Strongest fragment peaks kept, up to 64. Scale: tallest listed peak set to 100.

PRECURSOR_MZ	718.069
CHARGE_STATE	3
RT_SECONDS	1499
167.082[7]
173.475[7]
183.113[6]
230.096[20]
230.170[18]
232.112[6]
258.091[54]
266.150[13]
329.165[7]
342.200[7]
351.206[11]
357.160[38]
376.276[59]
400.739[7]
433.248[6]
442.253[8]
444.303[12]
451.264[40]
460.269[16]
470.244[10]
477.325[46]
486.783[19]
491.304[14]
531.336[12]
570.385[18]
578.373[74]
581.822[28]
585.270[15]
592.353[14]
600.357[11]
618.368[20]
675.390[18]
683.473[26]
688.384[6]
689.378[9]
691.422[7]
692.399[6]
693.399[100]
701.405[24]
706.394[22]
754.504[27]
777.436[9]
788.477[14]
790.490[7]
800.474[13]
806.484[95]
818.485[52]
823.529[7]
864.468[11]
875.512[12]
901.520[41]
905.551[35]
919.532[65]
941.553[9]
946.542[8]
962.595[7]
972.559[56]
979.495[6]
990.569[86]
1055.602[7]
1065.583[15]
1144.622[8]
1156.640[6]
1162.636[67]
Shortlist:
#1 (tmt)-TISSTVTAPC(cam)VLDTTK(tmt) [0.99]
PTMs: a TMT 6/10/11-plex tag on the N-terminus, carbamidomethylation on C10 and a TMT 6/10/11-plex tag on K16 | Elemental formula: C87[13C]8H164N20[15N]2O31S | Explained intensity: 74% | Backbone bonds with an ion: 13 of 15 | Stretches of unproven order: T1-I2, T5-V6
Marked peaks:
230.10,internal-PC(cam)-28
230.17,cleaved tag
258.09,internal-PC(cam)
357.16,internal-PC(cam)V
376.28,y1
444.30,b2
470.24,internal-PC(cam)VL
477.33,y2
531.34,b3
578.37,y3
581.82,y8^2
585.27,internal-PC(cam)VLD
600.36,b4-18
618.37,b4
675.39,y4-18
693.40,y4
701.41,b5-18
788.48,y5-18
790.49,a6
800.47,b6-18
806.48,y5
818.49,b6
901.52,b7-18
905.55,y6
919.53,b7
972.56,b8-18
990.57,b8
1065.58,y7
1144.62,y8-18
1162.64,y8

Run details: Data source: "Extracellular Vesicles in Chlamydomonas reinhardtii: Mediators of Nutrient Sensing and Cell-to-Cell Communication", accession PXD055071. The biological material was derived from Chlamydomonas reinhardtii. Recorded for this sample: material: extracellular vesicles from culture medium. Protein digestion was performed with trypsin. Tandem mass spectra were obtained on Orbitrap Fusion by means of HCD fragmentation.